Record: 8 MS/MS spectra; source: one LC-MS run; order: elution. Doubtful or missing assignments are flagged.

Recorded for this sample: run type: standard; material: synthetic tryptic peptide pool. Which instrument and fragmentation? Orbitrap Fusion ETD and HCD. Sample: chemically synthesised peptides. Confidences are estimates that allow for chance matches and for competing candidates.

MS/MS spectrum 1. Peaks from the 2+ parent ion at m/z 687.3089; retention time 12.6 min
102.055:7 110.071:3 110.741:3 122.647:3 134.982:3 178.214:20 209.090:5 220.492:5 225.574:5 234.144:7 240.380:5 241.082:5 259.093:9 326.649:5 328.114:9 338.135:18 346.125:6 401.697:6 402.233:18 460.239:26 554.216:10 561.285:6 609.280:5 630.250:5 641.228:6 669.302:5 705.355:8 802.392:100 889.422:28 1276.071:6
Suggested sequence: [Gln->pyro-Glu]-QNVC[Carbamidomethyl]SPGSQSGAAK [probable]
Precursor error: -0.6 ppm
Labelled peaks:
ion	m/z
y9++	401.697
y6	561.285
y8	705.355
y9	802.392
y10	889.422

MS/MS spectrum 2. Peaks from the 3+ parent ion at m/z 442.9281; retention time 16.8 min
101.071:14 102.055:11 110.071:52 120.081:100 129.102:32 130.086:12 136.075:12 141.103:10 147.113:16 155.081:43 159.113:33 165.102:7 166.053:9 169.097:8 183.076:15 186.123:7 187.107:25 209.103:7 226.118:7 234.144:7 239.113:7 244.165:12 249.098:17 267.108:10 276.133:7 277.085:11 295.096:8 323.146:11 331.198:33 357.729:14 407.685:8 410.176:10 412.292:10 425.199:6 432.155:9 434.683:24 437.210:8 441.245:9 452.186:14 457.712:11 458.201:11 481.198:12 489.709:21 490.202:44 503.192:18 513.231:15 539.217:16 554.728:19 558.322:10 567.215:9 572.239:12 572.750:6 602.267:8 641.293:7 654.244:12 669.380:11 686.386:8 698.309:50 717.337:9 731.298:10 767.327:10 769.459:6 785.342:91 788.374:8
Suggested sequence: not identified

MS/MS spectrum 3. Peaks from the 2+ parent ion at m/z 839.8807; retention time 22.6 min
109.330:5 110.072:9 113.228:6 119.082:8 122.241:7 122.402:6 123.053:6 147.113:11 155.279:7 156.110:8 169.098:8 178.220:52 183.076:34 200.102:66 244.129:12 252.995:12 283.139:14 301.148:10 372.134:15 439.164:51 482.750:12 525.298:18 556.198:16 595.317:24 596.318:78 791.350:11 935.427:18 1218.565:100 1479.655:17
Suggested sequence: no peptide assigned

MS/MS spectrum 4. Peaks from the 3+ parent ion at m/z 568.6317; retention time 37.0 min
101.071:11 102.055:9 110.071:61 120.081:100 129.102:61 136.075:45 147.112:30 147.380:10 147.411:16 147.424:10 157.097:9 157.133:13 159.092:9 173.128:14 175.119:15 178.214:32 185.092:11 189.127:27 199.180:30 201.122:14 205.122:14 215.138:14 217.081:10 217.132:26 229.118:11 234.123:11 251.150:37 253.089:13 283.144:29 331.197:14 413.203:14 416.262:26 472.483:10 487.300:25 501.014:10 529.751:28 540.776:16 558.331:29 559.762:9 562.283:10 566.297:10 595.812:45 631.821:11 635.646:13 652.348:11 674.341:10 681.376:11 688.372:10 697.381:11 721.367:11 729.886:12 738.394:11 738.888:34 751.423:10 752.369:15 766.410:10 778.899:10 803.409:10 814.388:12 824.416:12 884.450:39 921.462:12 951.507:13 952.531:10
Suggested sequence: unknown

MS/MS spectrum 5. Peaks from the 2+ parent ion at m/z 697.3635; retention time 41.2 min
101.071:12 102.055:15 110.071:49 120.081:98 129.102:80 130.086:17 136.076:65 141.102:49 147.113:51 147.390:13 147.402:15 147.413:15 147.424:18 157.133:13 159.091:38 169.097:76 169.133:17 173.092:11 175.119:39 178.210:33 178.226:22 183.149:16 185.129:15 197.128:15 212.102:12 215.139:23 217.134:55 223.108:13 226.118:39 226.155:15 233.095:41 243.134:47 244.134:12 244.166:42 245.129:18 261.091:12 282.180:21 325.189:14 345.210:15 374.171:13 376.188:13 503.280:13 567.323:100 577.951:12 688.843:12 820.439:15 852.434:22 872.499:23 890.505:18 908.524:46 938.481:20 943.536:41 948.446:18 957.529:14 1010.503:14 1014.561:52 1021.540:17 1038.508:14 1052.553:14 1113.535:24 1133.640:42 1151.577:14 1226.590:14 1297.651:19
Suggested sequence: not identified

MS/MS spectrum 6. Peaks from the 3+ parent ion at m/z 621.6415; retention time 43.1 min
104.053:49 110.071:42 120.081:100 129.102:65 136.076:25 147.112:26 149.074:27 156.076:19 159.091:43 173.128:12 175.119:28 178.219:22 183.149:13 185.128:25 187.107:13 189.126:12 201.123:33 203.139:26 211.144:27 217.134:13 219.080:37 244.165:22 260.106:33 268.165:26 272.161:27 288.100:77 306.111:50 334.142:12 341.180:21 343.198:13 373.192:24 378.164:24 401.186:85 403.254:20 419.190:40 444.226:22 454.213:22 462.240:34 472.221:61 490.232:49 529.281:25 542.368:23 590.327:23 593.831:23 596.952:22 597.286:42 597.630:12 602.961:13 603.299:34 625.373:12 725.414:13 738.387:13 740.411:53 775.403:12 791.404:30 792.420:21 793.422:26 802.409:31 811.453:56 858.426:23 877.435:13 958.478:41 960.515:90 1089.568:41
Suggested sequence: no reliable match

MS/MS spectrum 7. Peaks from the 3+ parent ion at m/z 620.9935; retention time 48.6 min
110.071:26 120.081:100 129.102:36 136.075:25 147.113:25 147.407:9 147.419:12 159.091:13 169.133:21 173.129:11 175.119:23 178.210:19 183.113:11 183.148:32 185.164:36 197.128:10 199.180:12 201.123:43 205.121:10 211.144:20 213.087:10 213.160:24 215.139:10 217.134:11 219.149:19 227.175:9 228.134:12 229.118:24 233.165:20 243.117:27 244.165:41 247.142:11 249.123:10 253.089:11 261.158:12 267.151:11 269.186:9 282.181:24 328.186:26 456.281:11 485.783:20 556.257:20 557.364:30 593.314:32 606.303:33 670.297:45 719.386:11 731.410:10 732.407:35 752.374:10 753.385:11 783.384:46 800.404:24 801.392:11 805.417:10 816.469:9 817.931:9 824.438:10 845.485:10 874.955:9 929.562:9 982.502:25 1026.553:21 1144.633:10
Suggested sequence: none found

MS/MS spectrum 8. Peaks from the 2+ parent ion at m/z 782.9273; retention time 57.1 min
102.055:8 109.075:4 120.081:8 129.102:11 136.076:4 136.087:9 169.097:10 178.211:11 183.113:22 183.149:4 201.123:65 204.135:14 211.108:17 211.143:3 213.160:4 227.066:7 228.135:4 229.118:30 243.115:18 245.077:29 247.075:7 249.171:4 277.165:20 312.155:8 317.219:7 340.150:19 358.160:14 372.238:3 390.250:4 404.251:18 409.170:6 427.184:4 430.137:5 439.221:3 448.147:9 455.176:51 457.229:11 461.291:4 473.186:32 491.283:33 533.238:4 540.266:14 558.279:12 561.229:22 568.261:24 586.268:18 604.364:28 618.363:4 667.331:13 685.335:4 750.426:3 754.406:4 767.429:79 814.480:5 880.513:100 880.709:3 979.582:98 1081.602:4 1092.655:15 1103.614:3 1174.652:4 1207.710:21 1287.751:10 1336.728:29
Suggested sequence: not identified